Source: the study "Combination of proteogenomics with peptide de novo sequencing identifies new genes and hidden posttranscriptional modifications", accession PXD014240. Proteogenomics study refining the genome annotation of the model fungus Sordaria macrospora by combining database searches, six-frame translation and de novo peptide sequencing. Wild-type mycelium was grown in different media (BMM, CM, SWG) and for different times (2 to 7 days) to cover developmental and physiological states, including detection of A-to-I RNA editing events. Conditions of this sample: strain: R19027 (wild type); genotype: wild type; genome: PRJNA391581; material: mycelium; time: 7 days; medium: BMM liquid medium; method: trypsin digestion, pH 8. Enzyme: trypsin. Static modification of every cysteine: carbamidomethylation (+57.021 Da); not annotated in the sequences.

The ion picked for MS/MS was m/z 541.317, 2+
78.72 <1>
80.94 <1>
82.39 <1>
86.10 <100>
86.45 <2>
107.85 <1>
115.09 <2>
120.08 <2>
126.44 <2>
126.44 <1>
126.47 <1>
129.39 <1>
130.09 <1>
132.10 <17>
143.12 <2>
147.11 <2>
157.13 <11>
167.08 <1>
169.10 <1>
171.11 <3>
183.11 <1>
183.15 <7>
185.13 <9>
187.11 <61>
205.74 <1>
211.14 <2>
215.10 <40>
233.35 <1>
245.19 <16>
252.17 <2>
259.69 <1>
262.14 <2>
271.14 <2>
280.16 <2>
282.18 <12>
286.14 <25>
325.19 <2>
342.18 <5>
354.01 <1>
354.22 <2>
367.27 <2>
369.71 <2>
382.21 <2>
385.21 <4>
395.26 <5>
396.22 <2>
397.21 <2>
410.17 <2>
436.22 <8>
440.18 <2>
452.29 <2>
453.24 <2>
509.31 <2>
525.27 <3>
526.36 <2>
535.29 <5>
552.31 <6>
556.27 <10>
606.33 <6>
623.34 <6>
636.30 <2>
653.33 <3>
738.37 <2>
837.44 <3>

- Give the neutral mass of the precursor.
  That works out to 1080.619 Da: (m/z − 1.00728) × 2.

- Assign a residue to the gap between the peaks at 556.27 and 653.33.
  Subtraction gives 97.06, which matches the residue mass of proline (P) (97.05).

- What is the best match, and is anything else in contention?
  DVAVGNPIAIL
Probability: 99%

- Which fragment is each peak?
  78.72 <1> ?
80.94 <1> ?
82.39 <1> ?
86.10 <100> imm(L/I)
86.45 <2> ?
107.85 <1> ?
115.09 <2> ?
120.08 <2> ?
126.44 <2> ?
126.44 <1> ?
126.47 <1> ?
129.39 <1> ?
130.09 <1> ?
132.10 <17> y1
143.12 <2> internal-VA-CO
147.11 <2> ?
157.13 <11> internal-IA-CO
167.08 <1> ?
169.10 <1> ?
171.11 <3> internal-VA
183.11 <1> ?
183.15 <7> internal-PI-CO
185.13 <9> internal-IA
187.11 <61> a2
205.74 <1> ?
211.14 <2> internal-PI
215.10 <40> b2
233.35 <1> ?
245.19 <16> y2
252.17 <2> ?
259.69 <1> ?
262.14 <2> ?
271.14 <2> internal-VGN
280.16 <2> ?
282.18 <12> internal-PIA
286.14 <25> b3
325.19 <2> internal-NPI
342.18 <5> internal-AVGN
354.01 <1> ?
354.22 <2> ?
367.27 <2> ?
369.71 <2> ?
382.21 <2> internal-GNPI
385.21 <4> b4
395.26 <5> internal-PIAI
396.22 <2> internal-NPIA
397.21 <2> ?
410.17 <2> ?
436.22 <8> ?
440.18 <2> ?
452.29 <2> ?
453.24 <2> ?
509.31 <2> ?
525.27 <3> ?
526.36 <2> y5
535.29 <5> ?
552.31 <6> ?
556.27 <10> b6
606.33 <6> ?
623.34 <6> ?
636.30 <2> b7-NH3
653.33 <3> b7
738.37 <2> ?
837.44 <3> b9